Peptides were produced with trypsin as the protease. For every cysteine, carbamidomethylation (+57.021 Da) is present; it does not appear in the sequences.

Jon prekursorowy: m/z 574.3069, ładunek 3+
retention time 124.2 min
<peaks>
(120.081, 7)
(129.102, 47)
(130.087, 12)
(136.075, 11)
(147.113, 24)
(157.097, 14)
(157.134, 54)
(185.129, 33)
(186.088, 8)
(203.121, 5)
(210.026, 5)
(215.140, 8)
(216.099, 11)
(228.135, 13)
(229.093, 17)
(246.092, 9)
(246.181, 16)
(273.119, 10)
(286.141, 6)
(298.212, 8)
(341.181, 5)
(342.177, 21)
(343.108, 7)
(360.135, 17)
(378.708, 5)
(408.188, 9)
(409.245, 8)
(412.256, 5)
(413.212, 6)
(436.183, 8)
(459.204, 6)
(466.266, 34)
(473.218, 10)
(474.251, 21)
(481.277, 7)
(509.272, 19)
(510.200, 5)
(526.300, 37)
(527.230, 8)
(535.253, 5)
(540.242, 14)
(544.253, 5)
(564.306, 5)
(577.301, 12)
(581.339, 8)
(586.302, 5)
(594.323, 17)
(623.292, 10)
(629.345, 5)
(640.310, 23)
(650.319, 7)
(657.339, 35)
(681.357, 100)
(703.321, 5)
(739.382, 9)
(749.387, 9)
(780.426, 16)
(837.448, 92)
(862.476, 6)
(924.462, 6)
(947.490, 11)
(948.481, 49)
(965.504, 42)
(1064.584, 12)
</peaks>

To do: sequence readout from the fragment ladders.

From precursor m/z 574.3069 and charge 3+, the neutral mass comes to 1719.899 Da.

We read the y series from the C-terminus, starting from water plus a proton (19.018):
y1 147.113: +128.095 = K
y2 246.181: +99.068 = V
y3 409.245: +163.064 = Y
y4 466.266: +57.021 = G
y5 594.323: +128.057 = Q
y6 681.357: +87.034 = S
y7 780.426: +99.069 = V
y8 837.448: +57.022 = G
y9 965.504: +128.056 = Q
y10 1064.584: +99.080 = V
Subtract the last y ion from the whole peptide (MH+): 656.32 = a gap of unknown composition

The b ladder begins at 1.007 (a proton) and is read from the N-terminus:
b2 185.129: +184.122 = maybe A + L/I; order not shown
b3 298.212: +113.083 = L/I
b4 412.256: +114.044 = N
b5 526.300: +114.044 = N
b6 657.339: +131.039 = M

Putting the steps together: (184.122 Da)LNNMVQGVSQGYVK. This is not a full sequence. L stands for leucine or isoleucine, which have the same mass.

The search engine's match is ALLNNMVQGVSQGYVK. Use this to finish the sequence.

184.122 = AL (calculated 184.121)
Its calculated mass is 1719.898 Da, and the precursor gives 1719.899.

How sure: almost certain, 99%
Peak labels:
* 147.113 = y1
* 246.181 = y2
* 409.245 = y3
* 466.266 = y4
* 594.323 = y5
* 681.357 = y6
* 341.181 = y6++
* 780.426 = y7
* 837.448 = y8
* 965.504 = y9
* 1064.584 = y10
* 185.129 = b2
* 298.212 = b3
* 412.256 = b4
* 526.300 = b5
* 657.339 = b6
* 129.102 = y1-H2O
* 130.087 = y1-NH3
* 577.301 = y5-NH3
* 947.490 = y9-H2O
* 948.481 = y9-NH3
* 474.251 = y9-H2O++
* 509.272 = b5-NH3
* 640.310 = b6-NH3
* 739.382 = b7-NH3
* 924.462 = b9-NH3
* 157.134 = a2
* 629.345 = a6
* 157.097 = internal-GV
* 186.088 = internal-QG
* 216.099 = internal-SQ
* 228.135 = internal-LN
* 229.093 = internal-NN
* 246.092 = internal-NM
* 273.119 = internal-SQG
* 342.177 = internal-LNN
* 360.135 = internal-NNM
* 436.183 = internal-SQGY
* 459.204 = internal-NNMV
* 473.218 = internal-LNNM
* 136.075 = imm Y